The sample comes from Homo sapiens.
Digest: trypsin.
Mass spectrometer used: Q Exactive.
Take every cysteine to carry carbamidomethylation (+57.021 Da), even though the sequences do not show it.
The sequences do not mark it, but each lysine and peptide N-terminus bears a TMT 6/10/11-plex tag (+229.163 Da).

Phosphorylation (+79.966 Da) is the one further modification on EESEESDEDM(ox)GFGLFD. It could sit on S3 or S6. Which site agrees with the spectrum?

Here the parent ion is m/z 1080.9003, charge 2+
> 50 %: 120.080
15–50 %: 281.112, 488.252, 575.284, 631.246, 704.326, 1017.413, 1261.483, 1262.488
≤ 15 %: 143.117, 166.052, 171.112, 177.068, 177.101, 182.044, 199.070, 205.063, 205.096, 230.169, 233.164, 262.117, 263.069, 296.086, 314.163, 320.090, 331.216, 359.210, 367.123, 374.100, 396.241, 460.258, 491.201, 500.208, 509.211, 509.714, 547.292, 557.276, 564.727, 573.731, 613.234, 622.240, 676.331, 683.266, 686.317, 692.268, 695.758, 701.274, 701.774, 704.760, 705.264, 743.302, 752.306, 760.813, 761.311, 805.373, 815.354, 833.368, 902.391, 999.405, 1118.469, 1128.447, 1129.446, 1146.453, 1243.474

The site of modification is S6; the peptide is EESEES(ph)DEDM(ox)GFGLFD. Agreement with b3 at 575.284, b4 at 704.326 and b5 at 833.368 is found for S6 but not for S3.

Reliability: fairly confident, 90%
Ions assigned: y2 = 281.112, b1 = 359.210, b2 = 488.252, b3 = 575.284, b4 = 704.326, b5 = 833.368, b3-H2O = 557.276, b4-H2O = 686.317, b5-H2O = 815.354, b6-H3PO4 = 902.391, b7-H3PO4 = 1017.413, b8-H3PO4 = 1146.453, b9-H3PO4 = 1261.483, a1 = 331.216, a2 = 460.258, a3 = 547.292, a4 = 676.331, a5 = 805.373, internal GL-CO = 143.117, internal GL = 171.112, internal M(ox)G-CO = 177.068, internal GF-CO = 177.101, internal M(ox)G = 205.063, internal GF = 205.096, internal GFG = 262.117, internal DM(ox) = 263.069, internal DM(ox)G = 320.090, Imm-F = 120.080, cleaved tag = 230.169, b9-H3PO4 13C = 1262.488